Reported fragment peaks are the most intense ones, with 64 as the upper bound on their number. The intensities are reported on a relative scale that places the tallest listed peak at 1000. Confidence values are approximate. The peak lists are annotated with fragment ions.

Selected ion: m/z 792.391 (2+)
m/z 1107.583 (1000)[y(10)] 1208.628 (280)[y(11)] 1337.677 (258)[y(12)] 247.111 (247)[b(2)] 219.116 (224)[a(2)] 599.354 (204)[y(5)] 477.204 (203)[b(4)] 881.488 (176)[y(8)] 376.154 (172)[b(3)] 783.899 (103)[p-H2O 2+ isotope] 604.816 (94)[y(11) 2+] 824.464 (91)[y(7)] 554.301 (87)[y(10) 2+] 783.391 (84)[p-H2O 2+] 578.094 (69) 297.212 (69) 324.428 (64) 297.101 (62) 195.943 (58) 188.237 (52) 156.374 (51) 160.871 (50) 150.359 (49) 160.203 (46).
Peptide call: M(+15.99)VETPEGPQPVEVR (prob. 90%)
PTMs: oxidation on M1; Molecular formula: C67H110N18O24S; Calculated mass: 1582.7661 Da; Source protein: Uncharacterized protein (FEAC_01460, A0A0D8FYK0); Position in protein: 41-54; Organism: Ferrimicrobium acidiphilum; Peptide ends: one end was not made by the enzyme; Order not fixed by the main ion series: M1-V2, P5-E6, P8-Q9, P10-R14

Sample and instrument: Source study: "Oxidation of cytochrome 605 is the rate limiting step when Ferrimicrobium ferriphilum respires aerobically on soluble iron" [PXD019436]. The sample was taken from Ferrimicrobium acidiphilum DSM 19497. enzyme=trypsin. MS/MS on Orbitrap Fusion, fragmentation by HCD.